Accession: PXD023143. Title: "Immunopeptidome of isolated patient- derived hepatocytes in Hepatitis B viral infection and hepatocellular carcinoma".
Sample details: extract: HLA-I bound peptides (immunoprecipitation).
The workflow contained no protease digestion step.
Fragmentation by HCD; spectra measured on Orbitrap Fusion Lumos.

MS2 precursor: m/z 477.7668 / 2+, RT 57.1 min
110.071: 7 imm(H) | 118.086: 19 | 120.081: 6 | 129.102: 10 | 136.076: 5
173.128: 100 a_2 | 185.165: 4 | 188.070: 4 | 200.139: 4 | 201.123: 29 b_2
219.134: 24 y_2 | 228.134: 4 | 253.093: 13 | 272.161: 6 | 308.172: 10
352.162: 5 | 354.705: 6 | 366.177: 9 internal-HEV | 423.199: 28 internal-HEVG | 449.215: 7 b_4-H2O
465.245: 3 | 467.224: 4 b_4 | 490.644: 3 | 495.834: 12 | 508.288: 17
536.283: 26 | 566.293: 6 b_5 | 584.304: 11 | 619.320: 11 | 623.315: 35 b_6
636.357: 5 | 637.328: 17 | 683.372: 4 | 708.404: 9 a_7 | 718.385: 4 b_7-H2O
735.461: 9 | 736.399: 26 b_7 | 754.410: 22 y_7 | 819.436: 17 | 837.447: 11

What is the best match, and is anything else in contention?
SLHEVGLSL (high, 98%)

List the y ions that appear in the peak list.
y2 and y7.

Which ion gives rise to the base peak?
The signal at m/z 173.128 is annotated a_2: the first 2 residues (SL), charge 1+, minus CO.

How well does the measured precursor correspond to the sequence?
The m/z calculates to 477.7664, so the error is +0.9 ppm.

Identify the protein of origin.
PR domain zinc finger protein 4 (PRDM4, Q9UKN5), residues 316 to 324.